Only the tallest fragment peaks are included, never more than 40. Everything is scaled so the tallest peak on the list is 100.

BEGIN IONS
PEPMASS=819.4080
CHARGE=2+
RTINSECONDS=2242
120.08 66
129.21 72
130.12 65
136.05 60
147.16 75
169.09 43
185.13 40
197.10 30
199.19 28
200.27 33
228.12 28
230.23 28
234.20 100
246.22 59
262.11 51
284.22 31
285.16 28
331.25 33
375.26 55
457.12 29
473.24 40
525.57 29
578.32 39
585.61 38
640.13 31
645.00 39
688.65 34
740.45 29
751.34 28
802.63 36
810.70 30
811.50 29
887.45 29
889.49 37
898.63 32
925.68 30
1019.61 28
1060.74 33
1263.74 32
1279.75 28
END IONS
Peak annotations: y_1+ (147.16); y_2+ (246.22); y_4+ (473.24); y_6+ (751.34); y_7+ (898.63); y_10+ (1263.74); b_2+ (262.11); b_3+ (375.26); b_6+ (740.45); b_7+ (887.45); b_10+ (1279.75); y_1-H2O+ (129.21); y_2-H2O+ (228.12); a_2+ (234.20); p-H2O++ (810.70); imm. F (120.08); imm. Y (136.05)
Candidates, best first: {"NFLNNHFYDNLVK": 0.99}
Modifications: none | Elemental formula: C76H108N20O21 | Intensity explained: 51% | Bond coverage: 8 of 12 | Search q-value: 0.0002 | Protein match: PTS system mannitol-specific EIICBA component (mtlA, P57635) | Neutral mass: 1636.801 Da

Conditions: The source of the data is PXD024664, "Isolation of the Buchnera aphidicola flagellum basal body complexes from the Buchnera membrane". Sample from Buchnera aphidicola str. APS (Acyrthosiphon pisum). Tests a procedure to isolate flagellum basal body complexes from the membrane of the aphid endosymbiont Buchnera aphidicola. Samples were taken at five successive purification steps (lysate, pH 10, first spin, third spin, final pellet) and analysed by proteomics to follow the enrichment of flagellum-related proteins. The sample was digested using trypsin. For these measurements the instrument was Orbitrap Fusion. Expect fragment mass errors of up to 0.5 m/z.